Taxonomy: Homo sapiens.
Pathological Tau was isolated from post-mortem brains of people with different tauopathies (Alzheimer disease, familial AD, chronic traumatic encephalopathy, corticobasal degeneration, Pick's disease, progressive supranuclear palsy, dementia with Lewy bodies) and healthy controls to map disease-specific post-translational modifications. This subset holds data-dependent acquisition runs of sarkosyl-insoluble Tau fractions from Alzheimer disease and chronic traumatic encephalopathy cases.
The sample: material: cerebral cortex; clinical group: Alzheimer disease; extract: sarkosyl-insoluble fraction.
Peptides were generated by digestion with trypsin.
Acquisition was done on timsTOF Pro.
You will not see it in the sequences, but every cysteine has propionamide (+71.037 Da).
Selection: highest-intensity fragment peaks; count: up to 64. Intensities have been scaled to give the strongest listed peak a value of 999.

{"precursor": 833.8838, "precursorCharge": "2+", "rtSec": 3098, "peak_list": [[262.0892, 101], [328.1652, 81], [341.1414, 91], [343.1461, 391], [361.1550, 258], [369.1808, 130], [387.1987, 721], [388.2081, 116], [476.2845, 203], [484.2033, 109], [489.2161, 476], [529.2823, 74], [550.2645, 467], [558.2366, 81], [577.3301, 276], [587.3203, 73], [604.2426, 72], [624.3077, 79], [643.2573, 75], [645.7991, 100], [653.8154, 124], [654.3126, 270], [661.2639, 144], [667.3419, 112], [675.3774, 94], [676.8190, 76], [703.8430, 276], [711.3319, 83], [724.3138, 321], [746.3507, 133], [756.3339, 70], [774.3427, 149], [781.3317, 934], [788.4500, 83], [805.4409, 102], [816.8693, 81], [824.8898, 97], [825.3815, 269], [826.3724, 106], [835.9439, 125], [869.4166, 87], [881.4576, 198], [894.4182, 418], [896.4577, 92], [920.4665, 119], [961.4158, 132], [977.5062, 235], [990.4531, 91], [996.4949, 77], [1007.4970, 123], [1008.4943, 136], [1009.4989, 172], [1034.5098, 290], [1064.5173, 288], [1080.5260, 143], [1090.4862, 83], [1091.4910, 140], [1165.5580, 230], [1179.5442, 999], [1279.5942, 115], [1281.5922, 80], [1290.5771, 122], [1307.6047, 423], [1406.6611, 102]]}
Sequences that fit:
1) CSVQNGLLGCYPDR 99%
PTMs: only the fixed ones | Chemical formula: C69H111N21O23S2 | Theoretical neutral mass: 1665.7603 Da | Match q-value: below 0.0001 | Protein: IgGFc-binding protein (FCGBP, Q9Y6R7) | Position in protein: 847-860 | Stretches of unproven order: C1-S2, P12-R14
Interpreted peaks: 781.3317 y6, 387.1987 y3, 489.2161 b4, 550.2645 y4, 894.4182 y7, 343.1461 b3-H2O, 724.3138 y5, 1064.5173 y9, 825.3815 precursor-NH3++, 361.1550 b3, 1009.4989 y8 iso2, 1008.4943 y8 iso1, 653.8154 y11++, 1007.4970 y8, 262.0892 b2, 824.8898 precursor-H2O++, 869.4166 b8-NH3, 643.2573 b6-NH3, 756.3339 b7-NH3
Likely co-fragmented peptide: IDSANMNDDITTSLR/2 at m/z 833.40, with 476.2845 y4, 577.3301 y5, 805.4409 y7, 920.4665 y8, 1034.5098 y9, 1165.5580 y10, 1279.5942 y11